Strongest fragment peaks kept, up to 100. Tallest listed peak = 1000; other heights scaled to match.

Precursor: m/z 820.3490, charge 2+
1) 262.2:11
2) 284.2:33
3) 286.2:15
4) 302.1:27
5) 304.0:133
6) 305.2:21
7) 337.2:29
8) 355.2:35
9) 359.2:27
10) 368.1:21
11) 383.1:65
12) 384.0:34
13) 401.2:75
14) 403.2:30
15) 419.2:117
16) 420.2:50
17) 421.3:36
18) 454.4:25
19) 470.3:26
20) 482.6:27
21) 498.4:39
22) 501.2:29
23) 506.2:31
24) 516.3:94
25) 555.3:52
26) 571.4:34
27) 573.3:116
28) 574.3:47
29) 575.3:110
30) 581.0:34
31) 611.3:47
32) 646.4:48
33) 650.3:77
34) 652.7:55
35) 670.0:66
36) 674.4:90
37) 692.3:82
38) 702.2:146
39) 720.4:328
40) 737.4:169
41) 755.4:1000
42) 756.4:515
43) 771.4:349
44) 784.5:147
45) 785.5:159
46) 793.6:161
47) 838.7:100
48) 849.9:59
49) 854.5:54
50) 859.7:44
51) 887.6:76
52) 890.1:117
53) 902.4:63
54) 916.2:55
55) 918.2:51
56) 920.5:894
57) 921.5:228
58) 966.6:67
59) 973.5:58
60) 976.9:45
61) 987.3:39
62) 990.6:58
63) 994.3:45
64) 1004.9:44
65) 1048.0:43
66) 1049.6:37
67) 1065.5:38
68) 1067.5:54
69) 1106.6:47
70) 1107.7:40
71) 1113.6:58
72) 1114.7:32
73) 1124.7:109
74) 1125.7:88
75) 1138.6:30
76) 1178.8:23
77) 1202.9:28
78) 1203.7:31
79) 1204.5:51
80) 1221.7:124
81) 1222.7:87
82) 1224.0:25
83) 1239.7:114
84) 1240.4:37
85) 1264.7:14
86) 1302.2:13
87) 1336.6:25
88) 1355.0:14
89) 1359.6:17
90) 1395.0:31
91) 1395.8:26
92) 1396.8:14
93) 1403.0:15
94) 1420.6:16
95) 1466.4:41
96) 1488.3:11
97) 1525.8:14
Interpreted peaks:
* 419.2 = y3
* 575.3 = y5
* 920.5 = y8
* 1067.5 = y9
* 1124.7 = y10
* 1239.7 = y11
* 670.0 = y12++
* 302.1 = b3
* 516.3 = b5
* 573.3 = b6
* 720.4 = b7
* 1065.5 = b10
* 1336.6 = b13
* 902.4 = y8-H2O
* 1049.6 = y9-H2O
* 1106.6 = y10-H2O
* 284.2 = b3-H2O
* 555.3 = b6-H2O
* 702.2 = b7-H2O
* 692.3 = a7
* 1221.7 = b12 or y11-H2O
* 574.3 = b6 isotope
* 921.5 = y8 isotope
* 1107.7 = y10-H2O isotope
* 1125.7 = y10 isotope
Peptide candidates:
* [Acetyl]-DGSVDGFTPM[Oxidation]GVDER (prob. 80%)

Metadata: Material from Arabidopsis thaliana was analysed. The digestion used trypsin. MS instrument: LTQ Orbitrap Velos. MS2 resolution: low (0.5 m/z tolerance).